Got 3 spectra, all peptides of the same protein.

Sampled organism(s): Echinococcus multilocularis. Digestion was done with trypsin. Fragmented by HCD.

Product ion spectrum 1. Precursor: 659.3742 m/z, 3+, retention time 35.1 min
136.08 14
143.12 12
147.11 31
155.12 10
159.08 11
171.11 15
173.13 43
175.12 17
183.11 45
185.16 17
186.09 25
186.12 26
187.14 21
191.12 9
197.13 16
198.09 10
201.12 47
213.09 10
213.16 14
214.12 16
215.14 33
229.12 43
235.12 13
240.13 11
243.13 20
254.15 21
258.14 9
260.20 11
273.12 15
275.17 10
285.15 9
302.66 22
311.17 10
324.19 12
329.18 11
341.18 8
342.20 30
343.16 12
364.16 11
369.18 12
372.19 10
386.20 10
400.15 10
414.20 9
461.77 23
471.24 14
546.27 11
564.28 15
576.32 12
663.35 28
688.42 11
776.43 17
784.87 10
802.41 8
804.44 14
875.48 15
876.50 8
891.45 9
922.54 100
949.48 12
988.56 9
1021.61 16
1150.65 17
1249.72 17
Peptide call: LSANVEIVEVPHETVVLK
Estimated confidence: high
Fragment ions: y1 at 147.11, y2 at 260.20, y6 at 688.42, y8 at 922.54, y8^2 at 461.77, y9 at 1021.61, y10 at 1150.65, y11 at 1249.72, b2 at 201.12, b4 at 386.20, b2-H2O at 183.11, b3-H2O at 254.15, b4-NH3 at 369.18, a2 at 173.13, precursor^2 at 988.56, internal-SAN at 273.12, internal-ANV at 285.15, internal-VEI-H2O at 324.19, internal-VEI at 342.20, internal-NVE at 343.16, internal-SANV at 372.19, internal-ANVE at 414.20, internal-EIVE at 471.24, internal-PHETV at 564.28, internal-PHETVV at 663.35

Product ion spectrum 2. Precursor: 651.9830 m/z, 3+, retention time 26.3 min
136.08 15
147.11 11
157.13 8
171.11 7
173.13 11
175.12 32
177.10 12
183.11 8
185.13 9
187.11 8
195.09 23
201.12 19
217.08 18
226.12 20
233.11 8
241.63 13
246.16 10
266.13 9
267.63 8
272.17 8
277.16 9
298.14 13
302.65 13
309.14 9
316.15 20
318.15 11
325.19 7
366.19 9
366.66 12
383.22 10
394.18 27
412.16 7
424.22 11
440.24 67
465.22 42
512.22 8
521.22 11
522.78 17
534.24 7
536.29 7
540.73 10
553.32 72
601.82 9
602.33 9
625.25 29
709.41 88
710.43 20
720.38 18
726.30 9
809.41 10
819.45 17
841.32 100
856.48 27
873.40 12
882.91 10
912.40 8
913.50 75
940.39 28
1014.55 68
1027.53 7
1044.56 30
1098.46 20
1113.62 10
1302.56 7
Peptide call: HGAQAC(+57.02)TDVTGFGVLGHAR
Estimated confidence: high
Fragment ions: y1 at 175.12, y2 at 246.16, y3 at 383.22, y4 at 440.24, y5 at 553.32, y5^2 at 277.16, y7 at 709.41, y8 at 856.48, y9 at 913.50, y10 at 1014.55, y11 at 1113.62, b2 at 195.09, b3 at 266.13, b4 at 394.18, b5 at 465.22, b5^2 at 233.11, b6 at 625.25, b7 at 726.30, b8 at 841.32, b9 at 940.39, b10^2 at 521.22, b11 at 1098.46, b13 at 1302.56, y3-NH3 at 366.19, y5-NH3 at 536.29, b8-H2O^2 at 412.16, b10-H2O^2 at 512.22, b11-H2O^2 at 540.73, a9 at 912.40, internal-LG at 171.11, internal-VT-CO at 173.13, internal-VT-H2O at 183.11, internal-VT at 201.12, internal-TD at 217.08, internal-TDV-H2O at 298.14, internal-TDV at 316.15

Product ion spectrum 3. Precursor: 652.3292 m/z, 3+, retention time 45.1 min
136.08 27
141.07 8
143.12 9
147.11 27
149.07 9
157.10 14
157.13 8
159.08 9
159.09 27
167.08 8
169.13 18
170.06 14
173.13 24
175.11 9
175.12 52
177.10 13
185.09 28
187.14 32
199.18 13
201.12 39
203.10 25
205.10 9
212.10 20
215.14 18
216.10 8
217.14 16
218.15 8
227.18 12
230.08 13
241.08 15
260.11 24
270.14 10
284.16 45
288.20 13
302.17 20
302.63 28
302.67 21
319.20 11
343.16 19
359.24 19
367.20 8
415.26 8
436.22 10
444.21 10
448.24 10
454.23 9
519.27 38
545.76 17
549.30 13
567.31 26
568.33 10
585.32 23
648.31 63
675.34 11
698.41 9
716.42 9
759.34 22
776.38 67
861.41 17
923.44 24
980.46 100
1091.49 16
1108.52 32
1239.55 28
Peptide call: TTVTSLIMQGFQEC(+57.02)ALR
Estimated confidence: high
Fragment ions: y1 at 175.12, y2 at 288.20, y3 at 359.24, y4 at 519.27, y5 at 648.31, y6 at 776.38, y7 at 923.44, y8 at 980.46, y9 at 1108.52, b2 at 203.10, b3 at 302.17, b7 at 716.42, y6-NH3 at 759.34, y9-NH3 at 1091.49, y9-H2O^2 at 545.76, b2-H2O at 185.09, b3-H2O at 284.16, b6-H2O at 585.32, b7-H2O at 698.41, a2 at 175.11, internal-TV-CO at 173.13, internal-GF-CO at 177.10, internal-LI-CO at 199.18, internal-TV at 201.12, internal-GF at 205.10, internal-LI at 227.18, internal-MQ at 260.11, internal-TSLI at 415.26

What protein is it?
Selenide, water dikinase (EmuJ_001082900, A0A068YEX5).

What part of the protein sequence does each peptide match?
TTVTSLIMQGFQECALR (102-118), HGAQACTDVTGFGVLGHAR (224-242), LSANVEIVEVPHETVVLK (334-351).

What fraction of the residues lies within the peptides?
Residues covered: 54; residues in the protein: 351; coverage: 15%.